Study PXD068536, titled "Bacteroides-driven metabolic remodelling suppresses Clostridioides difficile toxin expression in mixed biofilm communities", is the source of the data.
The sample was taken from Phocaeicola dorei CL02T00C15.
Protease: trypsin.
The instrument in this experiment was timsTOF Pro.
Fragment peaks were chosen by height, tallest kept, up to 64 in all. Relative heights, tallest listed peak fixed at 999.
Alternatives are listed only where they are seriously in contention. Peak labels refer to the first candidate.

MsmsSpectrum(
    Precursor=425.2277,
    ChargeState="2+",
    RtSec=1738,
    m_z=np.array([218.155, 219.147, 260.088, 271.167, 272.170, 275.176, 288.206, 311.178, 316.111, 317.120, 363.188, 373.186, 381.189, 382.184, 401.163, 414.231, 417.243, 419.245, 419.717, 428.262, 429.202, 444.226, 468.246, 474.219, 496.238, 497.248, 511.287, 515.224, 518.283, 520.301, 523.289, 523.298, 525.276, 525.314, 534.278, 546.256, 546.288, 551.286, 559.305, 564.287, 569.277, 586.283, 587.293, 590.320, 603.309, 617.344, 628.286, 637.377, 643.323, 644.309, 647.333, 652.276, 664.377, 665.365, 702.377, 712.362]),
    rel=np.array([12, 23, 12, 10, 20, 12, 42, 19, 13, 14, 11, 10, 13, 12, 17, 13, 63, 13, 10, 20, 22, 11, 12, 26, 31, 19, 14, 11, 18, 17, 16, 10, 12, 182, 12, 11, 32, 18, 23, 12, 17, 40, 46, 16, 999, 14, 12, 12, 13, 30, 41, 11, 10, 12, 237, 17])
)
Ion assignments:
mz,ion
219.15,a2+
288.21,y2+
316.11,int(GEE)
417.24,y3+
546.29,y4+
586.28,y5-NH3+
603.31,y5+
702.38,y6+
Top candidate: FVGEEIR
Confidence: very strong, 99%
PTMs: none; Molecular formula: C38H60N10O12; Share of listed intensity explained: 60%; Bond coverage: 5 of 6; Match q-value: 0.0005; Source protein: Large ribosomal subunit protein uL6 (rplF, A0A5C6KL72); Position in protein: 173-179; Species: Phocaeicola dorei